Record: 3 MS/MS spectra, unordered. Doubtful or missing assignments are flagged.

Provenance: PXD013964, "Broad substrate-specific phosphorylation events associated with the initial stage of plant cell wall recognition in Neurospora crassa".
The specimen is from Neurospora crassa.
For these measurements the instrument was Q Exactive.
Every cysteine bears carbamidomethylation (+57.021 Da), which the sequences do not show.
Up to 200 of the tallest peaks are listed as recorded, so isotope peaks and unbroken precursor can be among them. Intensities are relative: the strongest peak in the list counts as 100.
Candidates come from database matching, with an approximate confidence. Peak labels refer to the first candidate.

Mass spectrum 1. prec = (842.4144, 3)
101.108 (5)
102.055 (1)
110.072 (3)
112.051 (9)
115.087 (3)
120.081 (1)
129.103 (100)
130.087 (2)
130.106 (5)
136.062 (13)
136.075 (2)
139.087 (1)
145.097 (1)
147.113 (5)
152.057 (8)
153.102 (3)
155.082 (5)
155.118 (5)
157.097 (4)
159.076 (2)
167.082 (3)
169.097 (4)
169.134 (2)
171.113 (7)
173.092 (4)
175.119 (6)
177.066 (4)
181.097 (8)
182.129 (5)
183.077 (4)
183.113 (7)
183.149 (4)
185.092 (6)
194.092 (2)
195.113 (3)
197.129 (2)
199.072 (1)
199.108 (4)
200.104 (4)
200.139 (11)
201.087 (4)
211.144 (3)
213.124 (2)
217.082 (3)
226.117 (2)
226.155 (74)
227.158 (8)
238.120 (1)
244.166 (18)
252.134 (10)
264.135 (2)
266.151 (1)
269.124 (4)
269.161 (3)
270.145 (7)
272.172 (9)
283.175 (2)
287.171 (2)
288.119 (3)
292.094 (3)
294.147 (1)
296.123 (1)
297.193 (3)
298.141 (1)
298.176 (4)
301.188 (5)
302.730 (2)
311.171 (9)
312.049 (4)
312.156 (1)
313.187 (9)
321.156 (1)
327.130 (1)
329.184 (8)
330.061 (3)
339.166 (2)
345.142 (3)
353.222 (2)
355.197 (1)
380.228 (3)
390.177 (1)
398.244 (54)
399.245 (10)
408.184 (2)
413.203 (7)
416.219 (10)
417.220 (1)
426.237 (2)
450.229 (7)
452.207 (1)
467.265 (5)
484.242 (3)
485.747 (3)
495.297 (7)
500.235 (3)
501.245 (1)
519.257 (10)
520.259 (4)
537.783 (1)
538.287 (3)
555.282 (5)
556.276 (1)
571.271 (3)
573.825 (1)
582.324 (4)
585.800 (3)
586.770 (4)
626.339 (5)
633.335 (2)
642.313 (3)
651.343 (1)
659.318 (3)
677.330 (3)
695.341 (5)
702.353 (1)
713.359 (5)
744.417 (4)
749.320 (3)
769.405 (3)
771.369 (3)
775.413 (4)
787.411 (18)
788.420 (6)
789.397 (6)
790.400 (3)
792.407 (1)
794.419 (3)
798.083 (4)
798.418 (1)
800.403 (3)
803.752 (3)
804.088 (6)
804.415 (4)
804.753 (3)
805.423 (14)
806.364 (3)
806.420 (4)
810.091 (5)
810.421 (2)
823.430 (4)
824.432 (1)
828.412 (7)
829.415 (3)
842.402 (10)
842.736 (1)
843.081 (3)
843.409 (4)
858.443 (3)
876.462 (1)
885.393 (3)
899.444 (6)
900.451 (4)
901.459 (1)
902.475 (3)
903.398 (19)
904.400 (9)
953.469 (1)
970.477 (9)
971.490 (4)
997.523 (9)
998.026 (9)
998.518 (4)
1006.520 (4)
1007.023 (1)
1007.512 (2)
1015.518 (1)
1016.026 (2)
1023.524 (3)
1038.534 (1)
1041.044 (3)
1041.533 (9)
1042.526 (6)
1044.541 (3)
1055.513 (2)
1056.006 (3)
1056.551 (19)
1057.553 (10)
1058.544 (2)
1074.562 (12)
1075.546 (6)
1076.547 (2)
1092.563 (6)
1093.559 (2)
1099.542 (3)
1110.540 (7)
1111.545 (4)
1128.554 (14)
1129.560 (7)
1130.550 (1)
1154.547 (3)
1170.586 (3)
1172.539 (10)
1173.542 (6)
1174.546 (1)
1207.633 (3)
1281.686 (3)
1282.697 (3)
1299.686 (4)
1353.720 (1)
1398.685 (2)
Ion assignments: y1 +K = 147.113, y2 +P = 244.166, y3 +G = 301.188, y4 +P = 398.244, y7 +PSS[Phospho] = 749.320, y9 +PG = 903.398, y9^2+ = 452.207, y12 +PTA = 1172.539, y12^2+ = 586.770, y22^2+ = 1055.513, b2 +KA = 200.139, b3 +E = 329.184, b4 +S = 416.219, b6 +PL = 626.339, b8 +SD = 828.412, b9 +A = 899.444, b9^2+ = 450.229, b10 +A = 970.477, b10^2+ = 485.747, b11 +A = 1041.533, b12 +S = 1128.554, b14 +PK = 1353.720, y1-18 = 129.103, y1-17 = 130.087, y2-18 = 226.155, y3-18 = 283.175, y4-18 = 380.228, y5-98 = 467.265, y7-98 = 651.343, y9-98 = 805.423, y9-18 = 885.393, y10-98 = 876.462, y12-98 = 1074.562, y12-18 = 1154.547, y12-98^2+ = 537.783, y13-17^2+ = 642.313, y14-98 = 1299.686, y22-98^2+ = 1006.520, b2-18 = 182.129, b2-17 = 183.113, b3-18 = 311.171, b3-17 = 312.156, b10-17 = 953.469, b11-18 = 1023.524, b12-18 = 1110.540, b12-17^2+ = 556.276, b22-98^2+ = 1015.518, b22-17^2+ = 1056.006, b24-98^2+ = 1092.563, a1 = 101.108, APG internal = 226.117, PGP internal = 252.134, PTA internal = 270.145, AES internal = 288.119, SPL internal = 298.176, SPK internal = 313.187, PGPS internal = 339.166, SDAA internal = 345.142, PLSD internal = 413.203, PLSDA internal = 484.242, PKPTA internal = 495.297, PLSDAA internal = 555.282, immonium E = 102.055, y1-18 iso1 = 130.106, y2-18 iso1 = 227.158, y4 iso1 = 399.245, b4 iso1 = 417.220, y9-98 iso1 = 806.420, b8 iso1 = 829.415, b9 iso1 = 900.451, b9 iso2 = 901.459, y9 iso1 = 904.400, b10 iso1 = 971.490, y22-98^2+ iso1 = 1007.023, y22-98^2+ iso2 = 1007.512, b22-98^2+ iso1 = 1016.026, b11 iso1 = 1042.526, b12-18 iso1 = 1111.545, b12 iso1 = 1129.560, b12 iso2 = 1130.550, y12 iso1 = 1173.542, y12 iso2 = 1174.546
Sequence: KAESPLSDAAASPKPTAPGPSS[Phospho]PGPK, probability 0.90 / KAESPLSDAAASPKPTAPGPS[Phospho]SPGPK, probability 0.05
Localization is not certain.
Formula: C106H174N29O40P
Matched intensity: 59%
Order not fixed by the main ion series: K1-A2, P5-L6, S7-D8, P13-K14, P15-A17, P18-G19, P20-S22

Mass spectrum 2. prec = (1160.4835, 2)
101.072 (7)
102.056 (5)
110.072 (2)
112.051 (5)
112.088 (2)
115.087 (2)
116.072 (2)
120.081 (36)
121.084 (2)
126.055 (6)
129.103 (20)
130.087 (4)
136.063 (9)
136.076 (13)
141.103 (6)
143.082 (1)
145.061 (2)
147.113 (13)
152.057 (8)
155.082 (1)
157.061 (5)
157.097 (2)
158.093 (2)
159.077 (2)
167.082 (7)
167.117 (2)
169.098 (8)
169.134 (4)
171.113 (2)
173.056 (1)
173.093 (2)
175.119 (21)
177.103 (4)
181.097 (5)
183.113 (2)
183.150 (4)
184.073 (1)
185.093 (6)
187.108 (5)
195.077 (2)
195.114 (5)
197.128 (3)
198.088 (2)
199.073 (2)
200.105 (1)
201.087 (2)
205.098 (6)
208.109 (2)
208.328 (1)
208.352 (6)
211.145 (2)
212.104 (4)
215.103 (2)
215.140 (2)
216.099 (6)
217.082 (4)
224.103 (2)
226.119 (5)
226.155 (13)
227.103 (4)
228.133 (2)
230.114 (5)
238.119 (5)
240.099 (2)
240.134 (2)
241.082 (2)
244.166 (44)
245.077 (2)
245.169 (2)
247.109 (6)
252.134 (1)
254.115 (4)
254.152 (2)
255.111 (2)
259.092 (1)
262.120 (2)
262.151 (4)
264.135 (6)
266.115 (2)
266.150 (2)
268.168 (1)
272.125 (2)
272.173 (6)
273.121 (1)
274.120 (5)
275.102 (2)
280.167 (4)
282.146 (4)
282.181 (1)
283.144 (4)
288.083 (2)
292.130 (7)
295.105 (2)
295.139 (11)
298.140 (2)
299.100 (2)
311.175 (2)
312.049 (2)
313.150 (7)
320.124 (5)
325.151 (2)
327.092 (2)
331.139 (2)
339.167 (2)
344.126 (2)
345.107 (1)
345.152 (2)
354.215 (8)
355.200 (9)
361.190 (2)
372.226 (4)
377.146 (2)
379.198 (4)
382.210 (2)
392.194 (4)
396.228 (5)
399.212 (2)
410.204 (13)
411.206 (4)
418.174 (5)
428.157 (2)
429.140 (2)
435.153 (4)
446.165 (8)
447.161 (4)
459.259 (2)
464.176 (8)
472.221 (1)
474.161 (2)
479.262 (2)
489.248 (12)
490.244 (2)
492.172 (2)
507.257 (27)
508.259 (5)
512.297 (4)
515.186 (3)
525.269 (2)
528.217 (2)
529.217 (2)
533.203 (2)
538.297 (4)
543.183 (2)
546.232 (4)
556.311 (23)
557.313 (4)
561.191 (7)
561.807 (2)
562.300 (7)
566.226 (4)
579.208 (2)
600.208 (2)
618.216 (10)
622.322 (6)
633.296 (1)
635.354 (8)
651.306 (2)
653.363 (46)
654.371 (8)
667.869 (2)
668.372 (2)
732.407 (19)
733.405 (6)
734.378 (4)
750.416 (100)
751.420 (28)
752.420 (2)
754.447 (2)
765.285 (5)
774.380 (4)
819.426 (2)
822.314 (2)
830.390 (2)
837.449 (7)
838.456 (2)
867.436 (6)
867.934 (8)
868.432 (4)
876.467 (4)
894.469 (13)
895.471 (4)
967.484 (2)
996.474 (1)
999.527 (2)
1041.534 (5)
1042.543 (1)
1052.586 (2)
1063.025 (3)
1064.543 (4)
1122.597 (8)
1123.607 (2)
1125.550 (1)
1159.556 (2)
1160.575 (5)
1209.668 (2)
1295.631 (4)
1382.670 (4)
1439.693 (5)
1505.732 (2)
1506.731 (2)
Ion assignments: y1 +K = 147.113, y2 +P = 244.166, y3 +Q = 372.226, y4 +S = 459.259, y5 +P = 556.311, y6 +P = 653.363, y7 +P = 750.416, y8 +S = 837.449, y9 +G = 894.469, y10 +F = 1041.534, b2 +SG = 145.061, b3 +F = 292.130, b5 +GD = 464.176, b6 +D = 579.208, y1-18 = 129.103, y1-17 = 130.087, y2-18 = 226.155, y3-18 = 354.215, y3-17 = 355.200, y5-18 = 538.297, y6-18 = 635.354, y7-18 = 732.407, y9-18 = 876.467, y13-98 = 1295.631, y14-98 = 1382.670, y15-98 = 1439.693, b3-18 = 274.120, b4-18 = 331.139, b5-18 = 446.165, b6-18 = 561.191, b7-18 = 618.216, b8-18 = 765.285, b9-18 = 822.314, a3 = 264.135, SP-28 internal = 157.097, SP-18 internal = 167.082, PP-28 internal = 167.117, GD internal = 173.056, GF-28 internal = 177.103, SP internal = 185.093, PP internal = 195.114, SQ-18 internal = 198.088, GF internal = 205.098, SQ internal = 216.099, QP internal = 226.119, GFG internal = 262.120, SPP internal = 282.146, GDD internal = 288.083, PSQ-18 internal = 295.139, PSQ internal = 313.150, FGD internal = 320.124, GSPP internal = 339.167, GDDG internal = 345.107, GFGD internal = 377.146, SPPP internal = 379.198, PPSQ internal = 410.204, FGDD internal = 435.153, PPPSQ internal = 507.257, immonium Q = 101.072, immonium F = 120.081, immonium F iso1 = 121.084, y2 iso1 = 245.169, PPSQ internal iso1 = 411.206, b5-18 iso1 = 447.161, PPPSQ internal iso1 = 508.259, y5 iso1 = 557.313, y6 iso1 = 654.371, y7-18 iso1 = 733.405, y7 iso1 = 751.420, y7 iso2 = 752.420, y8 iso1 = 838.456, y9 iso1 = 895.471, y10 iso1 = 1042.543
Sequence: SGFGDDGFGSGS[Phospho]QFGSPPPSQPK, probability 0.65 / SGFGDDGFGS[Phospho]GSQFGSPPPSQPK, probability 0.35
Localization is not certain.

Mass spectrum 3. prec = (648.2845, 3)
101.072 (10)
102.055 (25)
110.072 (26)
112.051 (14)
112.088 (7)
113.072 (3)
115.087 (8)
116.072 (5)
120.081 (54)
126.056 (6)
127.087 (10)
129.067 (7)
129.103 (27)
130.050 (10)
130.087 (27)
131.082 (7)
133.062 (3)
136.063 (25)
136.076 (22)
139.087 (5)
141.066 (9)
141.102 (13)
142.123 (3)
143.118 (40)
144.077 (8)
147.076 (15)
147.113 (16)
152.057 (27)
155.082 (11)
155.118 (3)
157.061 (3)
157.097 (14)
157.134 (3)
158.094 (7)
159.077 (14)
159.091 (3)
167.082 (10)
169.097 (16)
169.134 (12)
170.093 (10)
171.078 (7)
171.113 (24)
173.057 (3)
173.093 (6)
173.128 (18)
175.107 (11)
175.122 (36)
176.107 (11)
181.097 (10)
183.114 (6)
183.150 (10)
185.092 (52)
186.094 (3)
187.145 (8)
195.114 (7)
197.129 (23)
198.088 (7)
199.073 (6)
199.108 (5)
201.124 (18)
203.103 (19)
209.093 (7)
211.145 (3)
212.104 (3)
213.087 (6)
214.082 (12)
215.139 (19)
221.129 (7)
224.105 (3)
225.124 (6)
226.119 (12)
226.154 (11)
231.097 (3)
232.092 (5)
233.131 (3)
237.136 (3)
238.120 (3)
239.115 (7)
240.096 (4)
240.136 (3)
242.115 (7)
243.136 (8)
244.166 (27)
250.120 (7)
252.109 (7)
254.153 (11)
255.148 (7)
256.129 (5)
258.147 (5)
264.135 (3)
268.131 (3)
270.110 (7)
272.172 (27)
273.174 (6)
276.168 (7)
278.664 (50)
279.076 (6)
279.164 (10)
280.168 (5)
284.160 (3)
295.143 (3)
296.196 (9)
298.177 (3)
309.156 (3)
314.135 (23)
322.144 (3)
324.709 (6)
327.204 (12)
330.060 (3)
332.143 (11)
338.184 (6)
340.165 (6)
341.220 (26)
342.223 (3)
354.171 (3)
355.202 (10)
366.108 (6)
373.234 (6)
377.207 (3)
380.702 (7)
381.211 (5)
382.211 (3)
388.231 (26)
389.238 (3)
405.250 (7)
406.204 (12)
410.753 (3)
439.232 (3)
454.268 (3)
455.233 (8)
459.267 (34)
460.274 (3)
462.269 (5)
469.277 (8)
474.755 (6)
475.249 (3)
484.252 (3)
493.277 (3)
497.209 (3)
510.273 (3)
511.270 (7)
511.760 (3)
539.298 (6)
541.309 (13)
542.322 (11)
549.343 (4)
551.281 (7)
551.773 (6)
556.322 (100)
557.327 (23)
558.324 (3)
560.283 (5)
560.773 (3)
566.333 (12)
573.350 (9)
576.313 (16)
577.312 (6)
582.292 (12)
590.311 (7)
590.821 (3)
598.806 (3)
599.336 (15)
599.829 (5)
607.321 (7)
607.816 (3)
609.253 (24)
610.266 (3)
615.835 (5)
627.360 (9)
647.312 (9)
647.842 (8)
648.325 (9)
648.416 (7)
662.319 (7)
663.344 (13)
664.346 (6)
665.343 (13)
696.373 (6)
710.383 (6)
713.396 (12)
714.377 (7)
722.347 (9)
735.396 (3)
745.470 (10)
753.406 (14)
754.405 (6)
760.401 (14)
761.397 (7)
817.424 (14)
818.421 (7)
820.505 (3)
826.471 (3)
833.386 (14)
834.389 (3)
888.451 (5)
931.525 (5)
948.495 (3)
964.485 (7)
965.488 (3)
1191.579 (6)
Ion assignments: none made
Sequence: unassigned